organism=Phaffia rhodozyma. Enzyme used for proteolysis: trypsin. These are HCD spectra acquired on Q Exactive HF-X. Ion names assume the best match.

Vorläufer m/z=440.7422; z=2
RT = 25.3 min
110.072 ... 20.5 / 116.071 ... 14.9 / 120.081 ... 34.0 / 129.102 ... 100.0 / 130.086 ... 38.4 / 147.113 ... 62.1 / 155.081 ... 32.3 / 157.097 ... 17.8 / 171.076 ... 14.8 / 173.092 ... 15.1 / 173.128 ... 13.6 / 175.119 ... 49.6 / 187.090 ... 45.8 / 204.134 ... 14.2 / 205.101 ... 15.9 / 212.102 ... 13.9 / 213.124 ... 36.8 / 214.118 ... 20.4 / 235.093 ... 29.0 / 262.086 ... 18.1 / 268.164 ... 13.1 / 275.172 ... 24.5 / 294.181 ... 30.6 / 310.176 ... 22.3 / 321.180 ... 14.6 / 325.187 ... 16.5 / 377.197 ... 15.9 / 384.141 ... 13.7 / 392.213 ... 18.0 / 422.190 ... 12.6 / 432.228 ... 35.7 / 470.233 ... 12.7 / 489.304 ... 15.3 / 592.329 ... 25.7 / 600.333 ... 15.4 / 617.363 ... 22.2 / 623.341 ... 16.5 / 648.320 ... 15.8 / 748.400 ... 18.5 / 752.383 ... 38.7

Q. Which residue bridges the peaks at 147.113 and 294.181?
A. The separation is 147.068, consistent with phenylalanine (F) at residue mass 147.068.

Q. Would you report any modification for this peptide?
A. No modifications to list.

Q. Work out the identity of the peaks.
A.
147.113 y(1) +K
294.181 y(2) +F
623.341 y(5) +DLT
752.383 y(6) +E
129.102 y(1)-H2O
130.086 y(1)-NH3
432.228 p-NH3++
120.081 imm. F

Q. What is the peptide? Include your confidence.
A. KEDLTFK
How sure: near certain, 99%
Alternative assignments: none close

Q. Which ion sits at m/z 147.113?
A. That peak, m/z 147.113, is y(1): the last residue (K), charge 1+.